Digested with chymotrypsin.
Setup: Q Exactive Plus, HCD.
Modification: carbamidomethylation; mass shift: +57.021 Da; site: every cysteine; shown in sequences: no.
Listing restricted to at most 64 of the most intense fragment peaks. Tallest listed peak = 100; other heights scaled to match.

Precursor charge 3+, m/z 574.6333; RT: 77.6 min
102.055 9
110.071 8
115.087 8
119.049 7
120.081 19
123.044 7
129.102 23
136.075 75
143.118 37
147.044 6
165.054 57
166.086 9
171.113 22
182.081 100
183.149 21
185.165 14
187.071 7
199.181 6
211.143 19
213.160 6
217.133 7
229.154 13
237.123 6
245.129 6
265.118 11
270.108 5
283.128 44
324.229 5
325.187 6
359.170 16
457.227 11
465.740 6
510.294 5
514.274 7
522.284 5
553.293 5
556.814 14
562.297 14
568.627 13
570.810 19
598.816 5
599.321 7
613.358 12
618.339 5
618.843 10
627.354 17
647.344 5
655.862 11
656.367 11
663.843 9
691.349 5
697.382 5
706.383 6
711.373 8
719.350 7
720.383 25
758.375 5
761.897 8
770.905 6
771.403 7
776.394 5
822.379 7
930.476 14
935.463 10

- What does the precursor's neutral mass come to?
  The value is 1720.878 Da, the product of (m/z − 1.00728) and 3.

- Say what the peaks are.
  182.081 -> y1, 136.075 -> Imm-Y, 283.128 -> y2, 143.118 -> LG-CO internal, 720.383 -> b13++, 171.113 -> LG internal, 183.149 -> PL-CO internal, 120.081 -> Imm-F, 211.143 -> PL internal, 570.810 -> b10++, 627.354 -> b11++, 359.170 -> PFN internal, 930.476 -> b8, 562.297 -> b10-NH3++, 568.627 -> precursor-H2O+++, 656.367 -> b12++ isotope, 265.118 -> y2-H2O, 457.227 -> b8-NH3++, 655.862 -> b12++, 618.843 -> b11-NH3++, 102.055 -> a1, 761.897 -> b14-H2O++, 711.373 -> b13-H2O++, 771.403 -> b14++ isotope, 217.133 -> PF-CO internal, 187.071 -> GE internal, 465.740 -> b8++, 770.905 -> b14++, 245.129 -> PF internal, 325.187 -> NPL internal, 647.344 -> b12-NH3++, 324.229 -> PLL internal, 510.294 -> PLLGE internal

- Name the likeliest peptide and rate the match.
  ERTGKPFNPLLGETY
Confidence: 0.99

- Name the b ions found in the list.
  b8, b10, b11, b12, b13 and b14.

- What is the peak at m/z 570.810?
  Ion b10++ is the peak at m/z 570.810: the first 10 residues (ERTGKPFNPL), charge 2+.